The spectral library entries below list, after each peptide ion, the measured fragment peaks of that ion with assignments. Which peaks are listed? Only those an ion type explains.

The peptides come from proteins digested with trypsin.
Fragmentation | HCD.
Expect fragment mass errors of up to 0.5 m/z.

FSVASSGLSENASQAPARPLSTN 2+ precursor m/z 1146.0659
207.2/4 a2
235.1/9 b2
316.1/24 b3-H2O
334.1/9 b3
377.2/4 a4
405.1/9 b4
474.2/7 b5-H2O
513.2/4 y5-H2O
514.2/4 y5-NH3
531.2/22 y5
561.1/3 b6-H2O
618.3/4 b7-H2O
636.3/5 b7
687.4/12 y6
688.3/5 y6 isotope
721.3/3 a8
731.3/9 b8-H2O
749.3/4 b8
758.3/4 y7
818.3/5 b9-H2O
838.3/10 y8-NH3
839.2/5 y8-NH3 isotope
855.4/100 y8
856.4/34 y8 isotope
908.5/3 y9-H2O
926.4/46 y9
927.5/12 y9 isotope
1326.7/6 y13
1455.6/6 y14
1542.6/14 y15
1543.7/11 y15 isotope
1655.7/4 y16
1656.6/3 y16 isotope
1695.8/3 y17-NH3
1712.8/8 y17
1713.9/6 y17 isotope
1760.8/4 b18
Conf.: very high, 99%